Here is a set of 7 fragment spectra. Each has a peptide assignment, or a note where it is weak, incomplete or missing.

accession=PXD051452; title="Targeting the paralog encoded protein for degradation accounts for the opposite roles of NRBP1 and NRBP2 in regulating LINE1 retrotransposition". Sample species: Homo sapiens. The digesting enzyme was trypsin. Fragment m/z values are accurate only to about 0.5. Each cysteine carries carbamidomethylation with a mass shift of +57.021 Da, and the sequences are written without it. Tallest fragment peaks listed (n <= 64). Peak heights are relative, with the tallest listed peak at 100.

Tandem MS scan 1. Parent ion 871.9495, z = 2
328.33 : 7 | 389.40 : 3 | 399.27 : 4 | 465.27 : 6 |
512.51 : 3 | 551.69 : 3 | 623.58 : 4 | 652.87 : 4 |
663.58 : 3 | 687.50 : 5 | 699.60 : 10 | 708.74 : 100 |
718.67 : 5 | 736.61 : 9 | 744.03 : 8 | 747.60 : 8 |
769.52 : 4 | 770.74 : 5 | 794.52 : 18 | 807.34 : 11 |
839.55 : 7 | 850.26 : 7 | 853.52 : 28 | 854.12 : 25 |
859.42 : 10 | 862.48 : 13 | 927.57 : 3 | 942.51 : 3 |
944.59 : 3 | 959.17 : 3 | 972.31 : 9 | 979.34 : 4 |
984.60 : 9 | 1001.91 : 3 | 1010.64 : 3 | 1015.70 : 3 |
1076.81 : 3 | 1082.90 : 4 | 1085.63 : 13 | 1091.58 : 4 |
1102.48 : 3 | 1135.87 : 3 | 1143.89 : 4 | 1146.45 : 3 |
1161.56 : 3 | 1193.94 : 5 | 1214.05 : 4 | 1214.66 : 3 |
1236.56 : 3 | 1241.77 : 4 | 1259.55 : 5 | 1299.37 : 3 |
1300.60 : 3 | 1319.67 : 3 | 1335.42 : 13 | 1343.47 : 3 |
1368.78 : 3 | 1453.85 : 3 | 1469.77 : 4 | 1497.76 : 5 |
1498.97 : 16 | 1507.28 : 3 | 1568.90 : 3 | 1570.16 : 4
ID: [+26.0157]-EGDVLTLLESEREAR 0.85
Monoisotopic mass: 1741.8846 Da
Annotated peaks:
328.33 : 7 = b3 | 389.40 : 3 = ? | 399.27 : 4 = a4 | 465.27 : 6 = ? |
512.51 : 3 = a5 | 551.69 : 3 = ? | 623.58 : 4 = b6-H2O | 652.87 : 4 = ? |
663.58 : 3 = ? | 687.50 : 5 = ? | 699.60 : 10 = y12-H2O²⁺ | 708.74 : 100 = y12²⁺ |
718.67 : 5 = ? | 736.61 : 9 = b7-H2O | 744.03 : 8 = ? | 747.60 : 8 = y6 |
769.52 : 4 = ? | 770.74 : 5 = ? | 794.52 : 18 = y14²⁺ | 807.34 : 11 = ? |
839.55 : 7 = ? | 850.26 : 7 = ? | 853.52 : 28 = ? | 854.12 : 25 = ? |
859.42 : 10 = y7-NH3 | 862.48 : 13 = ? | 927.57 : 3 = ? | 942.51 : 3 = ? |
944.59 : 3 = ? | 959.17 : 3 = ? | 972.31 : 9 = ? | 979.34 : 4 = ? |
984.60 : 9 = ? | 1001.91 : 3 = ? | 1010.64 : 3 = ? | 1015.70 : 3 = ? |
1076.81 : 3 = ? | 1082.90 : 4 = ? | 1085.63 : 13 = y9-NH3 | 1091.58 : 4 = ? |
1102.48 : 3 = ? | 1135.87 : 3 = ? | 1143.89 : 4 = ? | 1146.45 : 3 = ? |
1161.56 : 3 = ? | 1193.94 : 5 = ? | 1214.05 : 4 = ? | 1214.66 : 3 = ? |
1236.56 : 3 = ? | 1241.77 : 4 = ? | 1259.55 : 5 = ? | 1299.37 : 3 = ? |
1300.60 : 3 = ? | 1319.67 : 3 = ? | 1335.42 : 13 = ? | 1343.47 : 3 = ? |
1368.78 : 3 = b12 | 1453.85 : 3 = ? | 1469.77 : 4 = ? | 1497.76 : 5 = b13 |
1498.97 : 16 = ? | 1507.28 : 3 = ? | 1568.90 : 3 = b14 | 1570.16 : 4 = ?

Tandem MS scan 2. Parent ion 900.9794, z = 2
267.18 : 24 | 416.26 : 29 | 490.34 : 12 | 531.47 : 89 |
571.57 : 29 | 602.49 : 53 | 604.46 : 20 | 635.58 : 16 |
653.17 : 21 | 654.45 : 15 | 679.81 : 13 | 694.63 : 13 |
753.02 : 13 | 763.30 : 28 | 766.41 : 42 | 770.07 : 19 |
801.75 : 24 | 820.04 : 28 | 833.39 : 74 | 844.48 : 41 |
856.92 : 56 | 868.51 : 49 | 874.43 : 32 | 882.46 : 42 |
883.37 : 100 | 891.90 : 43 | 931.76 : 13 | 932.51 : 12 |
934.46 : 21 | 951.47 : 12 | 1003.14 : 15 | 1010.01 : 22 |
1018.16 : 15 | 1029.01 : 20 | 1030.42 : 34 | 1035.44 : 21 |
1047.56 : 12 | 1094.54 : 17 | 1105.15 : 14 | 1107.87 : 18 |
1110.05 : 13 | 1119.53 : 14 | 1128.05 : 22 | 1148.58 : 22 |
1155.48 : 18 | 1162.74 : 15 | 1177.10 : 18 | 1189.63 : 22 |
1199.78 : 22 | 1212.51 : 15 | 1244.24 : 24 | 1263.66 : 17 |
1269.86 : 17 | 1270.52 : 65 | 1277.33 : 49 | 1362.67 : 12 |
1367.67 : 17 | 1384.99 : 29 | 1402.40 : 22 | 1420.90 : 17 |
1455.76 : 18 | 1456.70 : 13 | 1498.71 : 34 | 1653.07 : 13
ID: no confident match

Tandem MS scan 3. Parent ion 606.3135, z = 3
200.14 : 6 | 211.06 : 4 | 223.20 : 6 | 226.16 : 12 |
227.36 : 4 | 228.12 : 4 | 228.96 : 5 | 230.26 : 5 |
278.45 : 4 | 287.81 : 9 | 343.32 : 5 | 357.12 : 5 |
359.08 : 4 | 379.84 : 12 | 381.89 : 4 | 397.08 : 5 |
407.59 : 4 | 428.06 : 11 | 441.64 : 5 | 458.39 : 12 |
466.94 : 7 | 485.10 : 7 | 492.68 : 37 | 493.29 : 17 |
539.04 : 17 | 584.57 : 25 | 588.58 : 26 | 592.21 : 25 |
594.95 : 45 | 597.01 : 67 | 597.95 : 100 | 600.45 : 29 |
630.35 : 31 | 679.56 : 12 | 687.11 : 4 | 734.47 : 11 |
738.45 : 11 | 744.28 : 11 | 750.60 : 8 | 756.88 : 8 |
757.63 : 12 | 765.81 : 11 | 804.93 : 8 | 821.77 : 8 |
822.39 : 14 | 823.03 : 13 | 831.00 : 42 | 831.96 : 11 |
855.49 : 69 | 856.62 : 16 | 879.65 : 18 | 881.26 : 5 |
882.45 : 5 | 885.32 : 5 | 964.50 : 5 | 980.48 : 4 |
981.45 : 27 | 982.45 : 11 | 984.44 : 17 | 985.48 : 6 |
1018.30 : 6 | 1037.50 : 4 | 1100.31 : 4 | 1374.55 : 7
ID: RLQSIGTENTEE[+14.0157]NRR 0.45 or RLQSIGTENTE[+14.0157]ENRR 0.40
Annotated peaks for the first candidate:
200.14 : 6 = ? | 211.06 : 4 = ? | 223.20 : 6 = y3²⁺ | 226.16 : 12 = ? |
227.36 : 4 = ? | 228.12 : 4 = ? | 228.96 : 5 = ? | 230.26 : 5 = ? |
278.45 : 4 = ? | 287.81 : 9 = ? | 343.32 : 5 = ? | 357.12 : 5 = ? |
359.08 : 4 = ? | 379.84 : 12 = ? | 381.89 : 4 = ? | 397.08 : 5 = ? |
407.59 : 4 = ? | 428.06 : 11 = ? | 441.64 : 5 = ? | 458.39 : 12 = ? |
466.94 : 7 = y7²⁺ | 485.10 : 7 = b4 | 492.68 : 37 = ? | 493.29 : 17 = ? |
539.04 : 17 = ? | 584.57 : 25 = ? | 588.58 : 26 = ? | 592.21 : 25 = ? |
594.95 : 45 = ? | 597.01 : 67 = ? | 597.95 : 100 = ? | 600.45 : 29 = prec-H2O³⁺ |
630.35 : 31 = ? | 679.56 : 12 = ? | 687.11 : 4 = b12²⁺ | 734.47 : 11 = ? |
738.45 : 11 = b7-H2O | 744.28 : 11 = b13²⁺ | 750.60 : 8 = ? | 756.88 : 8 = ? |
757.63 : 12 = ? | 765.81 : 11 = ? | 804.93 : 8 = ? | 821.77 : 8 = b14²⁺ or y14-H2O²⁺ |
822.39 : 14 = ? | 823.03 : 13 = ? | 831.00 : 42 = y14²⁺ | 831.96 : 11 = ? |
855.49 : 69 = ? | 856.62 : 16 = ? | 879.65 : 18 = ? | 881.26 : 5 = ? |
882.45 : 5 = ? | 885.32 : 5 = b8 | 964.50 : 5 = ? | 980.48 : 4 = ? |
981.45 : 27 = b9-H2O | 982.45 : 11 = b9-H2O 13C | 984.44 : 17 = ? | 985.48 : 6 = ? |
1018.30 : 6 = ? | 1037.50 : 4 = ? | 1100.31 : 4 = ? | 1374.55 : 7 = ?

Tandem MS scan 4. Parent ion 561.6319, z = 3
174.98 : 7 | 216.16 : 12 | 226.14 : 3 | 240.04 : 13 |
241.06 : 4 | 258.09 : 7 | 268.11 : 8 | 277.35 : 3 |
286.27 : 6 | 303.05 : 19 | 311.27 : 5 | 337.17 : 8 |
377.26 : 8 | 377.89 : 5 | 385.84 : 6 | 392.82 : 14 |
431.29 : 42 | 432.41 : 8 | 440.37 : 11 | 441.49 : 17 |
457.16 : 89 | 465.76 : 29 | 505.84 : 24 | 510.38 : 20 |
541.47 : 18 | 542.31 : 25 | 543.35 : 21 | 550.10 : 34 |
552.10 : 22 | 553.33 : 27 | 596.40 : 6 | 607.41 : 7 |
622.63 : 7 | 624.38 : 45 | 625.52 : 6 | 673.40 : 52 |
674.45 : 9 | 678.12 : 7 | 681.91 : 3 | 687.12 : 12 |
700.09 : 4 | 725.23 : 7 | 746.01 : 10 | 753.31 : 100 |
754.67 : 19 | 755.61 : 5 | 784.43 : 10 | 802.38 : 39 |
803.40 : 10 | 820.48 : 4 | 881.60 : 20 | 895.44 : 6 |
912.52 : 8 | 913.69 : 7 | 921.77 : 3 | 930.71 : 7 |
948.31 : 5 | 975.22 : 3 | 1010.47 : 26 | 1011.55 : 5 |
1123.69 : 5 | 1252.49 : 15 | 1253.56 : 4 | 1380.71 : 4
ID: [+26.0157]-QRELAEQELEKQR 0.90
Monoisotopic mass: 1681.8747 Da
Annotated peaks:
174.98 : 7 = y1 | 216.16 : 12 = y3²⁺ | 226.14 : 3 = ? | 240.04 : 13 = ? |
241.06 : 4 = ? | 258.09 : 7 = ? | 268.11 : 8 = y6³⁺ or b4-H2O²⁺ | 277.35 : 3 = b4²⁺ |
286.27 : 6 = y2-NH3 | 303.05 : 19 = y2 | 311.27 : 5 = b2 | 337.17 : 8 = y5²⁺ |
377.26 : 8 = b6²⁺ | 377.89 : 5 = ? | 385.84 : 6 = ? | 392.82 : 14 = y6-H2O²⁺ |
431.29 : 42 = y3 | 432.41 : 8 = y3 13C | 440.37 : 11 = b3 | 441.49 : 17 = b7²⁺ |
457.16 : 89 = ? | 465.76 : 29 = y7²⁺ | 505.84 : 24 = b8²⁺ | 510.38 : 20 = y12³⁺ |
541.47 : 18 = ? | 542.31 : 25 = y4-H2O | 543.35 : 21 = ? | 550.10 : 34 = ? |
552.10 : 22 = ? | 553.33 : 27 = b4 | 596.40 : 6 = a5 | 607.41 : 7 = b5-NH3 |
622.63 : 7 = y10²⁺ | 624.38 : 45 = b5 | 625.52 : 6 = b5 13C | 673.40 : 52 = y5 |
674.45 : 9 = y5 13C | 678.12 : 7 = ? | 681.91 : 3 = b11-H2O²⁺ | 687.12 : 12 = y11²⁺ |
700.09 : 4 = ? | 725.23 : 7 = ? | 746.01 : 10 = b12-H2O²⁺ | 753.31 : 100 = b6 |
754.67 : 19 = b12²⁺ | 755.61 : 5 = ? | 784.43 : 10 = y6-H2O | 802.38 : 39 = y6 |
803.40 : 10 = y6 13C | 820.48 : 4 = ? | 881.60 : 20 = b7 | 895.44 : 6 = ? |
912.52 : 8 = y7-H2O | 913.69 : 7 = ? | 921.77 : 3 = ? | 930.71 : 7 = ? |
948.31 : 5 = ? | 975.22 : 3 = ? | 1010.47 : 26 = b8 | 1011.55 : 5 = b8 13C |
1123.69 : 5 = b9 | 1252.49 : 15 = b10 | 1253.56 : 4 = b10 13C | 1380.71 : 4 = b11

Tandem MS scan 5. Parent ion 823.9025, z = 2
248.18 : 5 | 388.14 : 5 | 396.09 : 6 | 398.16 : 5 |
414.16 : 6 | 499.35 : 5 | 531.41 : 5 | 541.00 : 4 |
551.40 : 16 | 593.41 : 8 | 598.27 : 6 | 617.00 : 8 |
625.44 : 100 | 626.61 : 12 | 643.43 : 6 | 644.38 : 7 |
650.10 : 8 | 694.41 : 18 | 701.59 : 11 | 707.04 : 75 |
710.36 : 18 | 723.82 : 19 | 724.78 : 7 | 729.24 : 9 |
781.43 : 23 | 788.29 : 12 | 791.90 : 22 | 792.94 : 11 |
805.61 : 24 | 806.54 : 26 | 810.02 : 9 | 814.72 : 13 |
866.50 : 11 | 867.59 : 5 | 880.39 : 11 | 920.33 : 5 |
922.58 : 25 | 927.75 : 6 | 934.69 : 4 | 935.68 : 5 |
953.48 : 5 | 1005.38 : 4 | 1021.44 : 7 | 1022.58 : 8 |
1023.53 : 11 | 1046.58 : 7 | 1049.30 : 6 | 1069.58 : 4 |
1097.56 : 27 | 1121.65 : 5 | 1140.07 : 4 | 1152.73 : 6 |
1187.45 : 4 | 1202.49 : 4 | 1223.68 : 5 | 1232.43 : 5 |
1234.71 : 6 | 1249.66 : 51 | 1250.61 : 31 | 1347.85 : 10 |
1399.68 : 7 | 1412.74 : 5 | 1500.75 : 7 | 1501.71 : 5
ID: SFYPEE[+14.0157]VSSM[+15.9949]VLTK 0.85 or SFYPE[+14.0157]EVSSM[+15.9949]VLTK 0.05
Formula: C74H115N15O25S | Monoisotopic mass: 1645.7909 Da
Annotated peaks for the first candidate:
248.18 : 5 = y2 | 388.14 : 5 = ? | 396.09 : 6 = ? | 398.16 : 5 = b3 |
414.16 : 6 = ? | 499.35 : 5 = ? | 531.41 : 5 = ? | 541.00 : 4 = ? |
551.40 : 16 = ? | 593.41 : 8 = ? | 598.27 : 6 = ? | 617.00 : 8 = ? |
625.44 : 100 = y11²⁺ | 626.61 : 12 = ? | 643.43 : 6 = ? | 644.38 : 7 = ? |
650.10 : 8 = ? | 694.41 : 18 = y6 | 701.59 : 11 = ? | 707.04 : 75 = y12²⁺ |
710.36 : 18 = ? | 723.82 : 19 = ? | 724.78 : 7 = ? | 729.24 : 9 = ? |
781.43 : 23 = y7 | 788.29 : 12 = ? | 791.90 : 22 = ? | 792.94 : 11 = ? |
805.61 : 24 = ? | 806.54 : 26 = ? | 810.02 : 9 = ? | 814.72 : 13 = prec-H2O²⁺ |
866.50 : 11 = b7 | 867.59 : 5 = b7 13C | 880.39 : 11 = y8 | 920.33 : 5 = ? |
922.58 : 25 = ? | 927.75 : 6 = ? | 934.69 : 4 = ? | 935.68 : 5 = ? |
953.48 : 5 = b8 | 1005.38 : 4 = ? | 1021.44 : 7 = ? | 1022.58 : 8 = b9-H2O |
1023.53 : 11 = y9 | 1046.58 : 7 = ? | 1049.30 : 6 = ? | 1069.58 : 4 = ? |
1097.56 : 27 = ? | 1121.65 : 5 = ? | 1140.07 : 4 = ? | 1152.73 : 6 = y10 |
1187.45 : 4 = b10 | 1202.49 : 4 = ? | 1223.68 : 5 = ? | 1232.43 : 5 = ? |
1234.71 : 6 = ? | 1249.66 : 51 = y11 | 1250.61 : 31 = y11 13C | 1347.85 : 10 = ? |
1399.68 : 7 = b12 | 1412.74 : 5 = y12 | 1500.75 : 7 = b13 | 1501.71 : 5 = b13 13C

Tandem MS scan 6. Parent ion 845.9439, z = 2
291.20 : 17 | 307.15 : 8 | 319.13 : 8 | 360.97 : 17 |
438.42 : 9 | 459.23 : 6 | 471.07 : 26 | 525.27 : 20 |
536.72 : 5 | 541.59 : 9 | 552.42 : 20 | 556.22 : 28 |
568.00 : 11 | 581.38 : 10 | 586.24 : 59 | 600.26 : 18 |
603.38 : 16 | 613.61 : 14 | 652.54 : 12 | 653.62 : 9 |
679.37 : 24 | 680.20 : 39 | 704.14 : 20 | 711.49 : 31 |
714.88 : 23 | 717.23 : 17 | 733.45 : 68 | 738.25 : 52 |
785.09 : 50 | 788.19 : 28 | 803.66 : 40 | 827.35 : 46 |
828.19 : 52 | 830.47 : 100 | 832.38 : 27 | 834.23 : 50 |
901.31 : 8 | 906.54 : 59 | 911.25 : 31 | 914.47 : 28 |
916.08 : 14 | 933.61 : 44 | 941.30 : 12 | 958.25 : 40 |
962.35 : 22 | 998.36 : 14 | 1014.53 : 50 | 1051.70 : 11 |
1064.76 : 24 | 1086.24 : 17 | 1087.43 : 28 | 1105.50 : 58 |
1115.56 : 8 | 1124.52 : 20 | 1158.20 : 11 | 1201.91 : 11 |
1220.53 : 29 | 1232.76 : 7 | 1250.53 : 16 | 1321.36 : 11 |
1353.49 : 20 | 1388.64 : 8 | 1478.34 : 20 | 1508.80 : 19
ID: IDVIDW[+3.9949]LVFDPAQR 0.85
Formula: C78H119N19O23 | Monoisotopic mass: 1689.8726 Da
Annotated peaks:
291.20 : 17 = ? | 307.15 : 8 = ? | 319.13 : 8 = ? | 360.97 : 17 = ? |
438.42 : 9 = ? | 459.23 : 6 = ? | 471.07 : 26 = y4 | 525.27 : 20 = ? |
536.72 : 5 = ? | 541.59 : 9 = ? | 552.42 : 20 = ? | 556.22 : 28 = b5 |
568.00 : 11 = ? | 581.38 : 10 = ? | 586.24 : 59 = y5 | 600.26 : 18 = ? |
603.38 : 16 = ? | 613.61 : 14 = ? | 652.54 : 12 = ? | 653.62 : 9 = ? |
679.37 : 24 = ? | 680.20 : 39 = ? | 704.14 : 20 = ? | 711.49 : 31 = ? |
714.88 : 23 = ? | 717.23 : 17 = ? | 733.45 : 68 = y6 | 738.25 : 52 = ? |
785.09 : 50 = ? | 788.19 : 28 = ? | 803.66 : 40 = ? | 827.35 : 46 = ? |
828.19 : 52 = ? | 830.47 : 100 = ? | 832.38 : 27 = y7 | 834.23 : 50 = ? |
901.31 : 8 = ? | 906.54 : 59 = ? | 911.25 : 31 = ? | 914.47 : 28 = ? |
916.08 : 14 = ? | 933.61 : 44 = ? | 941.30 : 12 = ? | 958.25 : 40 = ? |
962.35 : 22 = ? | 998.36 : 14 = ? | 1014.53 : 50 = ? | 1051.70 : 11 = ? |
1064.76 : 24 = ? | 1086.24 : 17 = ? | 1087.43 : 28 = b9-H2O | 1105.50 : 58 = b9 |
1115.56 : 8 = ? | 1124.52 : 20 = ? | 1158.20 : 11 = ? | 1201.91 : 11 = ? |
1220.53 : 29 = b10 | 1232.76 : 7 = ? | 1250.53 : 16 = y10 | 1321.36 : 11 = ? |
1353.49 : 20 = ? | 1388.64 : 8 = b12 | 1478.34 : 20 = ? | 1508.80 : 19 = ?

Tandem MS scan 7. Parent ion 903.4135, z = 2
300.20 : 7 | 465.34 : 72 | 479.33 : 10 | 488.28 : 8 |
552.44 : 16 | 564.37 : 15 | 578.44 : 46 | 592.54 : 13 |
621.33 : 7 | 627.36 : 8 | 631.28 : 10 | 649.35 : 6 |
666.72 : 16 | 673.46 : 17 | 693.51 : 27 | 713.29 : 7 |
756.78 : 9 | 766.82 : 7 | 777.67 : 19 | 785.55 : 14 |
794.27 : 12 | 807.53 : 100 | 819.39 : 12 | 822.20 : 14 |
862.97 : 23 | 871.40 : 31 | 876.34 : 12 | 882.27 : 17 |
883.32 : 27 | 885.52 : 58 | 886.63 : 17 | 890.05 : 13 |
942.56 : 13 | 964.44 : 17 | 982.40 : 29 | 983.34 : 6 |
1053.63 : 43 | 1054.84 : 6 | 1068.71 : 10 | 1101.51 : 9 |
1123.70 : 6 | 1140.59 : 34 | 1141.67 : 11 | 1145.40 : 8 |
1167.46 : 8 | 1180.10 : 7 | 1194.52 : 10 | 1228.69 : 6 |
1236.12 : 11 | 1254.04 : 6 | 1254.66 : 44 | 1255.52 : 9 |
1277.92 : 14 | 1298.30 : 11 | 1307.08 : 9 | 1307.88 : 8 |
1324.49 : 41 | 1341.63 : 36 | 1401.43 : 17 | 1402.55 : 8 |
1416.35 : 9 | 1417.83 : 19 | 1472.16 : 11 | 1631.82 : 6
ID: AM[+31.9898]GIM[+15.9949]NSFLNDIFER 0.35
Annotated peaks:
300.20 : 7 = ? | 465.34 : 72 = ? | 479.33 : 10 = ? | 488.28 : 8 = ? |
552.44 : 16 = b5 | 564.37 : 15 = y4 | 578.44 : 46 = ? | 592.54 : 13 = ? |
621.33 : 7 = ? | 627.36 : 8 = ? | 631.28 : 10 = ? | 649.35 : 6 = b6-NH3 |
666.72 : 16 = ? | 673.46 : 17 = ? | 693.51 : 27 = ? | 713.29 : 7 = ? |
756.78 : 9 = ? | 766.82 : 7 = ? | 777.67 : 19 = y13-H2O²⁺ | 785.55 : 14 = ? |
794.27 : 12 = ? | 807.53 : 100 = ? | 819.39 : 12 = ? | 822.20 : 14 = ? |
862.97 : 23 = ? | 871.40 : 31 = ? | 876.34 : 12 = ? | 882.27 : 17 = ? |
883.32 : 27 = b8-NH3 | 885.52 : 58 = ? | 886.63 : 17 = ? | 890.05 : 13 = ? |
942.56 : 13 = ? | 964.44 : 17 = ? | 982.40 : 29 = ? | 983.34 : 6 = ? |
1053.63 : 43 = y8 | 1054.84 : 6 = ? | 1068.71 : 10 = ? | 1101.51 : 9 = ? |
1123.70 : 6 = y9-NH3 | 1140.59 : 34 = y9 | 1141.67 : 11 = y9 13C | 1145.40 : 8 = ? |
1167.46 : 8 = ? | 1180.10 : 7 = ? | 1194.52 : 10 = ? | 1228.69 : 6 = ? |
1236.12 : 11 = ? | 1254.04 : 6 = ? | 1254.66 : 44 = y10 | 1255.52 : 9 = y10 13C |
1277.92 : 14 = ? | 1298.30 : 11 = ? | 1307.08 : 9 = ? | 1307.88 : 8 = ? |
1324.49 : 41 = ? | 1341.63 : 36 = ? | 1401.43 : 17 = ? | 1402.55 : 8 = ? |
1416.35 : 9 = ? | 1417.83 : 19 = ? | 1472.16 : 11 = ? | 1631.82 : 6 = b14